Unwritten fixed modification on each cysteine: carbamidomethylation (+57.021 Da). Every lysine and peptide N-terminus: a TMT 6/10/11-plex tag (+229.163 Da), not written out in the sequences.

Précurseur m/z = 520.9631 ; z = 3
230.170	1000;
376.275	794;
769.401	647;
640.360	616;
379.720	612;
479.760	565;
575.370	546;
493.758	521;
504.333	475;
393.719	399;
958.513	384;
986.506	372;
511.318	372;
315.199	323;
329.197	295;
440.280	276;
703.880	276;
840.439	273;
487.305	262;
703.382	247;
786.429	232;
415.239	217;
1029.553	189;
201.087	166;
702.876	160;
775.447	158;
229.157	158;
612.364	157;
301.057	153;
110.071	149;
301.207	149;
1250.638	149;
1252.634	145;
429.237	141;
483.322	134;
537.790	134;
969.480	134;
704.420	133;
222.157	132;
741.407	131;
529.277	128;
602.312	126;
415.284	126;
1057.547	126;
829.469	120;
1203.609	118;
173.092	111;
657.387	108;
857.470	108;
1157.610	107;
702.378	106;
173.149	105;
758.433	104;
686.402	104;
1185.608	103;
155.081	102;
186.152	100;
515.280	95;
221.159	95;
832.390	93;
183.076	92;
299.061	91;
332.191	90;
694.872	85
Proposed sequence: ARAEEAEAQK, 99%
Precursor error: +0.1 ppm | Intensity explained: 65% | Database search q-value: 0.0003 | Protein: Plectin (PLEC, Q15149) | Taxon: Homo sapiens | Measured neutral mass: 1559.867 Da | Residues whose order the peaks leave open: A3-E4
Fragment matches:
mz,ion
173.092,internal-AE-CO
183.076,internal-AE-H2O
201.087,internal-AE
229.157,b(2)²⁺
230.170,whole tag
301.207,b(1)
329.197,b(4)²⁺
376.275,y(1)
393.719,b(5)²⁺
429.237,b(6)²⁺
440.280,b(2)-NH3
487.305,y(2)-NH3
493.758,b(7)²⁺
504.333,y(2)
511.318,b(3)-NH3
529.277,b(8)²⁺
575.370,y(3)
640.360,b(4)-NH3
657.387,b(4)
686.402,y(4)-H2O
758.433,a(5)
769.401,b(5)-NH3
775.447,y(5)
786.429,b(5)
829.469,a(6)
840.439,b(6)-NH3
857.470,b(6)
958.513,a(7)
969.480,b(7)-NH3
986.506,b(7)
1029.553,a(8)
1057.547,b(8)
1157.610,a(9)
1185.608,b(9)

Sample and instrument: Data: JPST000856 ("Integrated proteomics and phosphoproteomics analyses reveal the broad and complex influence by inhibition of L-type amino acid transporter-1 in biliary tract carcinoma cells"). The sample was taken from Homo sapiens. Sample conditions: strain: HuCCT1; material: biliary tract cancer cells; extract: whole proteome. The digest was prepared with trypsin. The measurements were made on Q Exactive.